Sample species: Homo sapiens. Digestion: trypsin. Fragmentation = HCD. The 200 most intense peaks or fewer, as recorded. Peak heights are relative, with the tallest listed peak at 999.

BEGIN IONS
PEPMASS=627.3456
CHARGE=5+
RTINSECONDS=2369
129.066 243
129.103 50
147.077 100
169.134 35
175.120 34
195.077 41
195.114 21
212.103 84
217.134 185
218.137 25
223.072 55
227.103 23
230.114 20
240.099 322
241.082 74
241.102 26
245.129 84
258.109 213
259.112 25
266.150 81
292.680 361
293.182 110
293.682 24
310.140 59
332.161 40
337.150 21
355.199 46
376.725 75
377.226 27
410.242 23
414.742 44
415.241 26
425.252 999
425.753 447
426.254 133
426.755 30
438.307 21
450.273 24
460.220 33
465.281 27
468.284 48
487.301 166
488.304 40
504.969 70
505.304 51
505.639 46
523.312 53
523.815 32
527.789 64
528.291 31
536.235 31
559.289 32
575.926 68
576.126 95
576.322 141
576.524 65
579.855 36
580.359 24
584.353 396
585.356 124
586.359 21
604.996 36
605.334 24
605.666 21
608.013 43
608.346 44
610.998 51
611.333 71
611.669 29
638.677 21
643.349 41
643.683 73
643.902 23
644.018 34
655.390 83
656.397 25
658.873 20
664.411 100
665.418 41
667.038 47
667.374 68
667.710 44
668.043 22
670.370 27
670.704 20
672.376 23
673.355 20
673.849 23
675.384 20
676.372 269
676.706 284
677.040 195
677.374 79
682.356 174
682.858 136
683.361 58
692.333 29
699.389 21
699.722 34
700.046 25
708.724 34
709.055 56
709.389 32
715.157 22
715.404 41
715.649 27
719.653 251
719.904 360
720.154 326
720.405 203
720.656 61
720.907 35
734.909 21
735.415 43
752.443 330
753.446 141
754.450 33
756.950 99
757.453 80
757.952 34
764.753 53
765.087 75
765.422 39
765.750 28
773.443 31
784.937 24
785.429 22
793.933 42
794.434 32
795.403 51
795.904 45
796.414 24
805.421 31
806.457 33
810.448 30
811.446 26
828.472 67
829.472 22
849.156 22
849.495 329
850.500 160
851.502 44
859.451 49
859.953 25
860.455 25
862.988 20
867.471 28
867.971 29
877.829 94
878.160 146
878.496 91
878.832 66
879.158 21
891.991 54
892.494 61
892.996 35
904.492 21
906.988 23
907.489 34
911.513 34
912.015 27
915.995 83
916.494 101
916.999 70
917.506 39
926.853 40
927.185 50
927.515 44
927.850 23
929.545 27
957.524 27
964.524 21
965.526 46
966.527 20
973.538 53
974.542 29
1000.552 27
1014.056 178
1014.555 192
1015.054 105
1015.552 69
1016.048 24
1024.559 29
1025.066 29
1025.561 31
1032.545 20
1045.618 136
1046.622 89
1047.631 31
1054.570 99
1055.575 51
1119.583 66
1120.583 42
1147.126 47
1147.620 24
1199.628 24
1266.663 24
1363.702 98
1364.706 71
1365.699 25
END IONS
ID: EQPFSQVLRPEPPDPEKLPVPPAPPSKR
Conf.: 0.99
PTMs: none
Mass error: +4.7 ppm
Explained intensity: 51%
Protein's organism: Homo sapiens
Annotation: y_1 (175.120), internal-PP (195.114), internal-PF-CO (217.134), internal-PF-CO M+1 (218.137), internal-PE (227.103), a_2 (230.114), b_2-H2O (240.099), b_2-NH3 (241.082), b_2-H2O M+1 (241.102), internal-PF (245.129), b_2 (258.109), b_2 M+1 (259.112), internal-PPA (266.150), y_5^2+ (292.680), y_5^2+ M+1 (293.182), y_5^2+ M+2 (293.682), internal-PPD (310.140), internal-PFS (332.161), b_3-H2O (337.150), internal-PEK (355.199), y_7^2+ (376.725), y_7^2+ M+1 (377.226), internal-PPSK (410.242), y_8^2+ (425.252), y_8^2+ M+1 (425.753), y_8^2+ M+2 (426.254), y_8^2+ M+3 (426.755), internal-KLPV (438.307), internal-QPFS (460.220), internal-PEKL (468.284), y_4 (487.301), y_4 M+1 (488.304), y_14^3+ (504.969), y_14^3+ M+1 (505.304), y_14^3+ M+2 (505.639), y_10^2+ (523.312), y_10^2+ M+1 (523.815), internal-PEPPD (536.235), internal-PFSQV (559.289), y_26^5+ (575.926), y_26^5+ M+1 (576.126), y_26^5+ M+2 (576.322), y_26^5+ M+3 (576.524), y_11^2+ (579.855), y_11^2+ M+1 (580.359), y_5 (584.353), y_5 M+1 (585.356), y_5 M+2 (586.359), y_17^3+ (608.013), y_17^3+ M+1 (608.346), y_12^2+ (643.902), y_6 (655.390), y_6 M+1 (656.397), internal-PFSQVL (672.376), y_20^3+ (735.415), y_7 (752.443), y_7 M+1 (753.446), y_7 M+2 (754.450), y_14^2+ (756.950), y_14^2+ M+1 (757.453), y_14^2+ M+2 (757.952), y_8 (849.495), y_8 M+1 (850.500), y_8 M+2 (851.502), y_16^2+ (862.988), y_24^3+ (877.829), y_24^3+ M+1 (878.160), y_24^3+ M+2 (878.496), y_24^3+ M+3 (878.832), y_17^2+ (911.513), y_17^2+ M+1 (912.015), y_25^3+ (926.853), y_25^3+ M+1 (927.185), y_25^3+ M+2 (927.515), y_25^3+ M+3 (927.850), y_19^2+ (1024.559), y_19^2+ M+1 (1025.066), y_19^2+ M+2 (1025.561), y_10 (1045.618), y_10 M+1 (1046.622), y_10 M+2 (1047.631), b_23-NH3^2+ (1266.663)